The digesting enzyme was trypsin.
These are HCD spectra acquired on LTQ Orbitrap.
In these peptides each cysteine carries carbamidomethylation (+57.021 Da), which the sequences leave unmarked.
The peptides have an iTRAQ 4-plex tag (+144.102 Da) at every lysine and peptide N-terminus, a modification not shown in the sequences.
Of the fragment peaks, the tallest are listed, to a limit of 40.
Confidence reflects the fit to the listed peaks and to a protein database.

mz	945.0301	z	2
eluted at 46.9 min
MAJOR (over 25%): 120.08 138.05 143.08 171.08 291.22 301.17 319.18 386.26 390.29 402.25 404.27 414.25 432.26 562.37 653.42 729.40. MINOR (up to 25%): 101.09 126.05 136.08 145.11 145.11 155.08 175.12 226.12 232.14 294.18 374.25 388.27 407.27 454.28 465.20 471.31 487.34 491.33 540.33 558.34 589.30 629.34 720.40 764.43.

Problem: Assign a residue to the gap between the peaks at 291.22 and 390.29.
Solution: The residue matching the gap of 99.07 is valine (V), residue mass 99.07.

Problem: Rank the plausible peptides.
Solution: SSLPPVLGTESDATVK
Estimated probability: 99%

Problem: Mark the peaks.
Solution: b1 = 232.14, y1 = 291.22, int PPV = 294.18, b2-H2O = 301.17, b2 = 319.18, y2 = 390.29, a3 = 404.27, int LPPV = 407.27, b3-H2O = 414.25, b3 = 432.26, y3 = 491.33, y4 = 562.37, y13-H2O++ = 720.40, y13++ = 729.40, y6 = 764.43

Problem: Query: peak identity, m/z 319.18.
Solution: For m/z 319.18, the assignment is b2: the first 2 residues (SS), charge 1+.

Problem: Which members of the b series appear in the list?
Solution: b1, b2 and b3.

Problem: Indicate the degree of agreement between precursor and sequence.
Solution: Expected m/z 945.0271; deviation +3.2 ppm.

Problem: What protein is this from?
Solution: Myosin light chain kinase, smooth muscle (MYLK, Q15746), residues 1208 to 1223.